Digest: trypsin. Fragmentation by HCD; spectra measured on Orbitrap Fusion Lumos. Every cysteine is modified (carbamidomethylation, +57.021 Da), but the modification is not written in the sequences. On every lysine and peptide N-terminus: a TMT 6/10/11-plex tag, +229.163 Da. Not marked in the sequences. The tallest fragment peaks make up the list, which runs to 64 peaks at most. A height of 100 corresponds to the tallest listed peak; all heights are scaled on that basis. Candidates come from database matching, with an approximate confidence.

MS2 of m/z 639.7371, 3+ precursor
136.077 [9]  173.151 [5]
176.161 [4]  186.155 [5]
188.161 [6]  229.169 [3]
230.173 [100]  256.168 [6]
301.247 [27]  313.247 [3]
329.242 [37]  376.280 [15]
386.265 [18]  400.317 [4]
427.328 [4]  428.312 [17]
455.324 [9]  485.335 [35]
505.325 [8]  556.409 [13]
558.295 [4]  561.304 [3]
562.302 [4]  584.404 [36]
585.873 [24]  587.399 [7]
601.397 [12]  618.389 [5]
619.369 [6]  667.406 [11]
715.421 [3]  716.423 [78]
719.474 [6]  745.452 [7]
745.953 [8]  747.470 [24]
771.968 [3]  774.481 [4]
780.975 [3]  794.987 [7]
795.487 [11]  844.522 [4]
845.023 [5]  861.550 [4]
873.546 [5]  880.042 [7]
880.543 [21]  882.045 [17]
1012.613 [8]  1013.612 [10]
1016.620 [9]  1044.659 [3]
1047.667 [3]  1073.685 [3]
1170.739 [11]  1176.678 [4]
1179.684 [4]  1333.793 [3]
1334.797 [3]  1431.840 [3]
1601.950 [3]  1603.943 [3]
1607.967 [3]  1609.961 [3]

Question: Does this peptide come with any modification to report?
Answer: No modification to report.

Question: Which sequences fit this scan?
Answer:
1) VVGVYPKPNEK (99%)

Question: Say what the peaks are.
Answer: 376.280 (y1), 505.325 (y2), 619.369 (y3), 716.423 (y4), 1073.685 (y5), 1170.739 (y6), 585.873 (y6(2+)), 1333.793 (y7), 667.406 (y7(2+)), 745.452 (y9(2+)), 794.987 (y10(2+)), 329.242 (b1), 428.312 (b2), 485.335 (b3), 584.404 (b4), 747.470 (b5), 844.522 (b6), 601.397 (b7(2+)), 301.247 (a1), 400.317 (a2), 556.409 (a4), 719.474 (a5), 256.168 (internal VGV), 427.328 (internal PK-CO), 455.324 (internal PK), 618.389 (internal YPK), 136.077 (imm. Y), 230.173 (cleaved tag), 745.953 (y9(2+) 13C), 795.487 (y10(2+) 13C), 1334.797 (y7 13C)

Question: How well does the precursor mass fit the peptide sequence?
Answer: Theory gives m/z 639.7307; the error is then +10.0 ppm.

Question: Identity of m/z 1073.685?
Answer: m/z 1073.685 is identified as y5, representing the last 5 residues (KPNEK), charge 1+.